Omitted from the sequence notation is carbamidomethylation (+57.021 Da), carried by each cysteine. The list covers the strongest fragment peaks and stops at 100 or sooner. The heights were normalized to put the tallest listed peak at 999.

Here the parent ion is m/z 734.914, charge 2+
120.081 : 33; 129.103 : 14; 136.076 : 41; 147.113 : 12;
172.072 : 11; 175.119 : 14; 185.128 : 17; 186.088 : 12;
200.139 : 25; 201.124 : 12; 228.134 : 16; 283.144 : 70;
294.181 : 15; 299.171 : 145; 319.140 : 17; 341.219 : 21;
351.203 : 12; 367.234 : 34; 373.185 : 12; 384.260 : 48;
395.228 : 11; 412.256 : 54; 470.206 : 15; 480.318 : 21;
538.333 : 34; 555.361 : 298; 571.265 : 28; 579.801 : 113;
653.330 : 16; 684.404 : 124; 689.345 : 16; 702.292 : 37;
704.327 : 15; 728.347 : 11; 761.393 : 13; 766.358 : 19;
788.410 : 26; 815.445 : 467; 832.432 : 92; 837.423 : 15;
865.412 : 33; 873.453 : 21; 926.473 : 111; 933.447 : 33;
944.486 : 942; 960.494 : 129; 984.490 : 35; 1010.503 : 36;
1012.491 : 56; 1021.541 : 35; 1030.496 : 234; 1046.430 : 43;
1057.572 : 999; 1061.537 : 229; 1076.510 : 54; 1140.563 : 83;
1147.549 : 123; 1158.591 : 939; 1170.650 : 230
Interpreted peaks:
ion	m/z
y1	175.119
y5	555.361
y6	684.404
y7	815.445
y8	944.486
y9	1057.572
y10	1170.650
b2	185.128
b3	299.171
b4	412.256
y5-17	538.333
y8-18	926.473
b4-17	395.228
a4	384.260
AN internal	186.088
NL-28 internal	200.139
NL internal	228.134
NLL internal	341.219
Suggested sequence: LANLLEMEPAVLR, probability 0.99
Elemental formula: C65H113N17O19S
Theoretical neutral mass: 1467.8119 Da
Bonds covered: 8 of 12
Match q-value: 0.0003
From protein: Eukaryotic translation initiation factor 3 subunit L (PPAR00522_LOCUS1055, A0A7S0Y9T6)

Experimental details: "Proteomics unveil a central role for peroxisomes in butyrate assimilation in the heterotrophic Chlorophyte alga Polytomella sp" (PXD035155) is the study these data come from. Organism: Polytomella sp. SAG 198.80. Conditions of this sample: strain: SAG 198.80; material: cells; medium: HBP medium with butyrate (1 gC/L); time: exponential growth phase. Proteins were digested with trypsin. MS used: Q Exactive HF.